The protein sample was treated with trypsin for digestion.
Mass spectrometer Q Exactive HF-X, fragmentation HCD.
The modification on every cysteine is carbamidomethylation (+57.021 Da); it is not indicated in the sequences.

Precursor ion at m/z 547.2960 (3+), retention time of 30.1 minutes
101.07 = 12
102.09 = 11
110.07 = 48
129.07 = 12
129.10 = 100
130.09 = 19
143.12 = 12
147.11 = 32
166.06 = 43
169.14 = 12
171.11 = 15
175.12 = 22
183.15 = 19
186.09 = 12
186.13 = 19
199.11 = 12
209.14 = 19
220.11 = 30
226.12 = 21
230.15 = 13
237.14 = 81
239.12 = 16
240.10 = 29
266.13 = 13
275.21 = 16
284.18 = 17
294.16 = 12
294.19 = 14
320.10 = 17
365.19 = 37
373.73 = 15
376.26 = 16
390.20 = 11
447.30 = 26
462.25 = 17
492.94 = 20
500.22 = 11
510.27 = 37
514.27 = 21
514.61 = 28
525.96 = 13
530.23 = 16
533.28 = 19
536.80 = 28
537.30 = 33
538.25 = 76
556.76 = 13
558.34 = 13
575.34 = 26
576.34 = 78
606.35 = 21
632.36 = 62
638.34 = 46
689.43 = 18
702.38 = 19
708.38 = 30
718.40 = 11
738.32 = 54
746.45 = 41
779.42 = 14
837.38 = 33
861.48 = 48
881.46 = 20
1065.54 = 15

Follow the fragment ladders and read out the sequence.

Taking the precursor at m/z 547.2960 with its charge of 3+, we get a neutral mass of 1638.866 Da.

y series, C-terminal residue first, counted from water plus a proton (19.018):
y1 147.11: +128.09 = K
y2 275.21: +128.10 = K
y3 376.26: +101.05 = T
y4 447.30: +71.04 = A
y5 576.34: +129.04 = E
y6 689.43: +113.09 = L/I
y7 746.45: +57.02 = G
y8 861.48: +115.03 = D
y10 1065.54: +204.06 = a gap that could be G + M(+15.99)
From the end of the y ladder to the whole peptide (MH+): 574.33 = unidentified residues

b series, read from the N-terminus, starting from a proton (1.007):
b2 237.14: +236.13 = a gap that could be H + V
b3 294.16: +57.02 = G
b5 462.25: +168.09 = a gap that could be A + P
b6 575.34: +113.09 = L/I
b7 632.36: +57.02 = G

Between the cleavages of b 632.36 and y 861.48, by the precursor mass: 147.04 = M(+15.99)

These steps get as far as [236.13]G[168.09]LGM(ox)DGLEATKK, leaving the gaps open. Read L as L or I.

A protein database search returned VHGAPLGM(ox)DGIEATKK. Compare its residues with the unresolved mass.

VH weighs 236.127, for the gap of 236.13.
AP weighs 168.090, for the gap of 168.09.
Whole peptide: calculated 1638.840 Da, measured 1638.866.

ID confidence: 99%
Assignments:
* 101.07 = int(GA-CO)
* 110.07 = imm. H
* 129.07 = int(GA)
* 129.10 = y1-H2O
* 130.09 = y1-NH3
* 143.12 = int(LG-CO)
* 147.11 = y1
* 171.11 = int(LG)
* 209.14 = a2
* 226.12 = int(GAP)
* 230.15 = int(TK)
* 237.14 = b2
* 266.13 = int(HGA)
* 275.21 = y2
* 294.16 = b3
* 320.10 = int(GM(ox)D)
* 373.73 = y7^2+
* 376.26 = y3
* 390.20 = b8^2+
* 447.30 = y4
* 462.25 = b5
* 514.27 = y15^3+
* 514.61 = y15^3+ iso1
* 525.96 = precursor-CH4SO^3+
* 530.23 = int(PLGM(ox)D)
* 558.34 = y5-H2O
* 575.34 = b6
* 576.34 = y5
* 606.35 = y12-CH4SO^2+
* 632.36 = b7
* 638.34 = y12^2+
* 689.43 = y6
* 702.38 = y14^2+
* 746.45 = y7
* 861.48 = y8
* 1065.54 = y10